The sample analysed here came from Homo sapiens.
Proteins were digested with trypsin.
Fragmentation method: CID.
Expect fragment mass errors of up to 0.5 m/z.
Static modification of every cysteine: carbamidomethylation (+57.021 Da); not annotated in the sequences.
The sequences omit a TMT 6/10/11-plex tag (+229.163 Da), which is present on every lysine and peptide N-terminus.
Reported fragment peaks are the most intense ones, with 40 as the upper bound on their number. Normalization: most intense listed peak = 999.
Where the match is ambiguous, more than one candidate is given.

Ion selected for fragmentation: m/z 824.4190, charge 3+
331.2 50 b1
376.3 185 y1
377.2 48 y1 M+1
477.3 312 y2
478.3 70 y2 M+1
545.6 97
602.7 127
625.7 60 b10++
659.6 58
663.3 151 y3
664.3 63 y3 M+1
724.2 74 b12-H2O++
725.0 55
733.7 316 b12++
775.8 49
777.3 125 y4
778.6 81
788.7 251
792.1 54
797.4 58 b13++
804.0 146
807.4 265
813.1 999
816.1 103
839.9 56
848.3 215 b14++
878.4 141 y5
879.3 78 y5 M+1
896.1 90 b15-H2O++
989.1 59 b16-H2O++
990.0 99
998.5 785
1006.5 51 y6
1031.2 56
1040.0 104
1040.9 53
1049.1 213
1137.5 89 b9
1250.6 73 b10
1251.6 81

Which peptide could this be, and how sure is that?
TPASSDFSDLNTQTNWTK
Est. probability: 99%

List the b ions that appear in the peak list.
b1, b9, b10, b12, b13 and b14.

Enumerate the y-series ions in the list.
y1, y2, y3, y4, y5 and y6.